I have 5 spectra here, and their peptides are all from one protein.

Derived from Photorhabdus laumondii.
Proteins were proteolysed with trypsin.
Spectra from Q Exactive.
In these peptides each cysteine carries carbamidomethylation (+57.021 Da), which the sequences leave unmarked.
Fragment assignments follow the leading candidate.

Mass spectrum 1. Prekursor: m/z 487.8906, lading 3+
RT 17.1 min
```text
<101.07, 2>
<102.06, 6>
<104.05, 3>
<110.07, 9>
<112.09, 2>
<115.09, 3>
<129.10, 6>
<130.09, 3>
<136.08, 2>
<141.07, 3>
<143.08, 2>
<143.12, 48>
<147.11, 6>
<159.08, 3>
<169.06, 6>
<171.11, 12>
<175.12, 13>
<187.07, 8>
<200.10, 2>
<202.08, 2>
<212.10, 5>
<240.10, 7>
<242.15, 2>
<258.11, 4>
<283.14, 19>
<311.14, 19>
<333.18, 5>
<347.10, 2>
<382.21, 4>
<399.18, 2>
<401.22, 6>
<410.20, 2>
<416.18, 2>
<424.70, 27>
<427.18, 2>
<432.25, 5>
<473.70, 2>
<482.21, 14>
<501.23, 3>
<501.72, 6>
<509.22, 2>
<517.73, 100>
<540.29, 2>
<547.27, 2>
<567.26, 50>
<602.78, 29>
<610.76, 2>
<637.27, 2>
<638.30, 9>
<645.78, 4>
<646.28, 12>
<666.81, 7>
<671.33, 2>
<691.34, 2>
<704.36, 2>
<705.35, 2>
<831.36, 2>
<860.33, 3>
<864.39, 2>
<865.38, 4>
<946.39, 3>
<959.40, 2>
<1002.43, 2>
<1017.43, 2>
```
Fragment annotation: {"a1": 102.06, "imm. M": 104.05, "imm. R-NH3": 112.09, "int(AA-CO)": 115.09, "int(AA)": 143.08, "a2": 159.08, "b2-H2O": 169.06, "y1": 175.12, "b2": 187.07, "int(GAA)": 200.10, "b3-H2O": 240.10, "b3": 258.11, "b4-H2O": 311.14, "int(ADC)": 347.10, "y3": 401.22, "b5-H2O": 410.20, "y6-NH3++": 416.18, "y6++": 424.70, "y7-NH3++": 473.70, "y7++": 482.21, "y8-NH3++": 509.22, "y8++": 517.73, "y4-NH3": 540.29, "y9++": 567.26, "y10++": 602.78, "y11++": 638.30, "y12++": 666.81, "y5-NH3": 671.33, "y6-NH3": 831.36, "y7-NH3": 946.39, "y8-NH3": 1017.43}
Proposed peptide: EGAAVADCMRPER [secure, 99%]
Probable co-eluting peptide: GIASMHCSANVGEK, 3+, precursor 487.56. Ions: y1 147.11, b2 171.11, b3 242.15, y3 333.18, y4 432.25, y7 704.36, y8 864.39

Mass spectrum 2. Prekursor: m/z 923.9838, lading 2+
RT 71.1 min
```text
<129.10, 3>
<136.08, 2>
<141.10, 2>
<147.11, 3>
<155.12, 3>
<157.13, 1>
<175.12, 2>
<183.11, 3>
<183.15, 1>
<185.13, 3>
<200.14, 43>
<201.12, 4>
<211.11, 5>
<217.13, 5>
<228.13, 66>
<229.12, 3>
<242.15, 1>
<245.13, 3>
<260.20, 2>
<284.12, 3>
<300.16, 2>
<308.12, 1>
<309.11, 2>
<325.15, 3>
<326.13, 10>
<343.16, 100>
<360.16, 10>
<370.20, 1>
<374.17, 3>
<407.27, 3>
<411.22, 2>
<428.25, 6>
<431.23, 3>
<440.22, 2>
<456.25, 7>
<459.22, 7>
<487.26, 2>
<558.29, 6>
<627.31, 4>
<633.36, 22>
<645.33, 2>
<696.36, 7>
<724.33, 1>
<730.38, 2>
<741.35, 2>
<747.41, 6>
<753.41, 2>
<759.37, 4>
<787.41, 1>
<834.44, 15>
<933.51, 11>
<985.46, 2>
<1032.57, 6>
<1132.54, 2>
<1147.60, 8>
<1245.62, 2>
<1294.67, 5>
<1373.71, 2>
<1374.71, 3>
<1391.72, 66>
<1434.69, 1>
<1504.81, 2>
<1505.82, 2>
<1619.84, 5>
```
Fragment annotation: {"y1-H2O": 129.10, "y1": 147.11, "a2": 200.14, "int(ID-CO)": 201.12, "b2-NH3": 211.11, "int(PF-CO)": 217.13, "b2": 228.13, "int(ID)": 229.12, "int(PF)": 245.13, "y2": 260.20, "b3-H2O": 325.15, "b3-NH3": 326.13, "b3": 343.16, "int(PFD)": 360.16, "int(PEF)": 374.17, "y3": 407.27, "a4": 428.25, "b4": 456.25, "int(PFDV)": 459.22, "int(PEFL)": 487.26, "int(PFDVV)": 558.29, "y5": 633.36, "int(PFDVVS)": 645.33, "y12++": 696.36, "y6-NH3": 730.38, "y6": 747.41, "y7": 834.44, "y8": 933.51, "y9": 1032.57, "y10": 1147.60, "y11": 1294.67, "y12-H2O": 1373.71, "y12-H2O M+1": 1374.71, "y12": 1391.72, "y13": 1504.81, "y13 M+1": 1505.82, "y14": 1619.84}
Proposed peptide: NIDIPFDVVSNPEFLK [secure, 99%]

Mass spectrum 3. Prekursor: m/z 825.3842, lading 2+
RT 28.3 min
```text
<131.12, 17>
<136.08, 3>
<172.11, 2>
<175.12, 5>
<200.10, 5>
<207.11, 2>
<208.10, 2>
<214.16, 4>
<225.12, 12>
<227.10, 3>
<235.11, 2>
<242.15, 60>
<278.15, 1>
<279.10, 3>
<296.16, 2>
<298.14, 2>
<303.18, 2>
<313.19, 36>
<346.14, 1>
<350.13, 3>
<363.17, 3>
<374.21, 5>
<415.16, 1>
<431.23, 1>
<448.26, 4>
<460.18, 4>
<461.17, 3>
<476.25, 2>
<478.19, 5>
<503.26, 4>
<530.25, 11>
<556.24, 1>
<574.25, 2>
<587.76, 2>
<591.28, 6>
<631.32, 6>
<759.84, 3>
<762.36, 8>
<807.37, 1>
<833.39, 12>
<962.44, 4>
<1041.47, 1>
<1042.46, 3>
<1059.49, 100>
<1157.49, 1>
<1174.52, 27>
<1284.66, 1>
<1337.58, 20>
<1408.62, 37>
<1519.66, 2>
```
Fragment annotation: {"imm. Y": 136.08, "int(QA-CO)": 172.11, "y1": 175.12, "int(QA)": 200.10, "int(AY-CO)": 207.11, "a2": 214.16, "b2-NH3": 225.12, "int(PE)": 227.10, "int(AY)": 235.11, "b2": 242.15, "int(YD)": 279.10, "b3-NH3": 296.16, "int(PEA)": 298.14, "y2": 303.18, "b3": 313.19, "int(AYD)": 350.13, "int(QAY)": 363.17, "y3": 374.21, "a4": 448.26, "int(EAMQ)": 460.18, "b4": 476.25, "int(QAYD)": 478.19, "y4": 503.26, "y9++": 530.25, "b5-NH3": 574.25, "y10++": 587.76, "b5": 591.28, "y5": 631.32, "y13-H2O++": 759.84, "y6": 762.36, "y7": 833.39, "y8": 962.44, "y9-H2O": 1041.47, "y9-NH3": 1042.46, "y9": 1059.49, "y10-NH3": 1157.49, "y10": 1174.52, "y11": 1337.58, "y12": 1408.62, "y13-NH3": 1519.66}
Proposed peptide: IQAYDPEAMQEAQR [secure, 99%]

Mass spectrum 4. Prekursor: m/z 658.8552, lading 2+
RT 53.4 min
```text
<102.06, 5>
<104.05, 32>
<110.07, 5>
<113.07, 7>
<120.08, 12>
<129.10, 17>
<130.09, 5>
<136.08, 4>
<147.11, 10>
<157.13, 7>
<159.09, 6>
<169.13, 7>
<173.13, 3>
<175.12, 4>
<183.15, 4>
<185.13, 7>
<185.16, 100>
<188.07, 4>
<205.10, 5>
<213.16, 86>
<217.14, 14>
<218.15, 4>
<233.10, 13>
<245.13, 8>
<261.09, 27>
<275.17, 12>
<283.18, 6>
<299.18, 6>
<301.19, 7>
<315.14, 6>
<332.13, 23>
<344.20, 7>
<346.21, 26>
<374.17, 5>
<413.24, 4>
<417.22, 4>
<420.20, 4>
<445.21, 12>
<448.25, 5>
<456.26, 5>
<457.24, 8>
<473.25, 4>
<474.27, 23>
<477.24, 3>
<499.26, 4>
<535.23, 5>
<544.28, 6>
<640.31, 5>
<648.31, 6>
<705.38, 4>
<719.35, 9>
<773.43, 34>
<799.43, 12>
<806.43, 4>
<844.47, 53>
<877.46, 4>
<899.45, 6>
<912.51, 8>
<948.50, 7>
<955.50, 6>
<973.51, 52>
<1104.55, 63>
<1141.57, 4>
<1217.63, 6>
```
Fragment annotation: {"imm. E": 102.06, "imm. M": 104.05, "y1-H2O": 129.10, "y1-NH3": 130.09, "y1": 147.11, "int(AL-CO)": 157.13, "imm. W": 159.09, "int(AL)": 185.13, "a2": 185.16, "b2": 213.16, "int(LM-CO)": 217.14, "y2": 218.15, "int(ME-CO)": 233.10, "int(LM)": 245.13, "int(ME)": 261.09, "y3": 275.17, "int(WQ)": 315.14, "int(MEA)": 332.13, "b3": 344.20, "y4": 346.21, "int(LME)": 374.17, "int(LMEA)": 445.21, "y5-NH3": 457.24, "b4": 473.25, "y5": 474.27, "int(ALWQ)": 499.26, "b5": 544.28, "y7": 773.43, "y8": 844.47, "y9-H2O": 955.50, "y9": 973.51, "y10": 1104.55, "y11": 1217.63}
Proposed peptide: VLMEALWQAGAK [secure, 99%]
Probable co-eluting peptide: KLADSGLNIIAATSLTDAAK, 3+, precursor 658.37. Ions: y7 705.38, b8 799.43, y8 806.43, y9 877.46, b9 912.51, y10 948.50

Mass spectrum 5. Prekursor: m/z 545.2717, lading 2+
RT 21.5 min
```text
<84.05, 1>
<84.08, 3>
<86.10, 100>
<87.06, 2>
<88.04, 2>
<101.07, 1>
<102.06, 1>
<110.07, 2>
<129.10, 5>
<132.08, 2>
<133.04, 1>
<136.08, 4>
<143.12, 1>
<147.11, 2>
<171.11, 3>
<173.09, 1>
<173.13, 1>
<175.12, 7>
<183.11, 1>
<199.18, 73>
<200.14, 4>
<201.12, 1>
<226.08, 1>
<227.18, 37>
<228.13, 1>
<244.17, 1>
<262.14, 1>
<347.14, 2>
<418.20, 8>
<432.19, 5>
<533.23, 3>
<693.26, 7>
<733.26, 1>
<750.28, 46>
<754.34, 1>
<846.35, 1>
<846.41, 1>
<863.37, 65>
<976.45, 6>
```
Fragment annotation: {"imm. E-H2O": 84.05, "imm. L/I": 86.10, "imm. N": 87.06, "imm. D": 88.04, "imm. E": 102.06, "imm. C(cam)": 133.04, "int(IG-CO)": 143.12, "int(IG)": 171.11, "y1": 175.12, "a2": 199.18, "b2": 227.18, "y5++": 347.14, "y3": 418.20, "y7++": 432.19, "y4": 533.23, "y5": 693.26, "y6-NH3": 733.26, "y6": 750.28, "y7": 863.37, "y8": 976.45}
Proposed peptide: IIIGCDNER [secure, 99%]

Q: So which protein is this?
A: UDP-glucose 6-dehydrogenase (GPY51_17430, A0A6L9JSA4).

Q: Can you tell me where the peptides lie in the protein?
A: NIDIPFDVVSNPEFLK (142-157), EGAAVADCMRPER (158-170), IIIGCDNER (171-179), VLMEALWQAGAK (340-351), IQAYDPEAMQEAQR (352-365).

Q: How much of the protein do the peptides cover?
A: 64 out of 447 residues (14%).